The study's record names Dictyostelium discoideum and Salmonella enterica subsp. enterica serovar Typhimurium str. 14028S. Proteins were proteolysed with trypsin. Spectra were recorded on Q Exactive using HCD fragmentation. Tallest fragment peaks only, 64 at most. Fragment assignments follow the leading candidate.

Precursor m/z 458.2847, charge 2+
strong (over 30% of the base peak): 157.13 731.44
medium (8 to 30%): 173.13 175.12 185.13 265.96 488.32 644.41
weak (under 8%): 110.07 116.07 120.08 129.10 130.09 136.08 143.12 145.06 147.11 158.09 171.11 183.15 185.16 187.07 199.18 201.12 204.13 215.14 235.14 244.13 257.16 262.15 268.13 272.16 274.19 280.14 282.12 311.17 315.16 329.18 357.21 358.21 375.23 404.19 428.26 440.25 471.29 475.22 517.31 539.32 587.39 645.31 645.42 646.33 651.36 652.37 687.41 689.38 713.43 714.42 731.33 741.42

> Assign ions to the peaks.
{"731.44": "y7+", "157.13": "a2+", "185.13": "b2+", "488.32": "y4+", "644.41": "y6+", "175.12": "y1+", "173.13": "int IS-CO", "375.23": "y3+", "244.13": "int SGV", "587.39": "y5+", "201.12": "int IS", "358.21": "y3-NH3+", "713.43": "y7-H2O+", "274.19": "y2+", "714.42": "y7-NH3+", "272.16": "b3+", "311.17": "b4-H2O+", "158.09": "y1-NH3+", "357.21": "int ISGV", "257.16": "y2-NH3+", "471.29": "y4-NH3+", "215.14": "int LT", "329.18": "b4+", "145.06": "int SG"}

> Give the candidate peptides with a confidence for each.
AISGVLTVR 0.99

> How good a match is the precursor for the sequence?
Against the calculated m/z of 458.2847, the error is -0.1 ppm.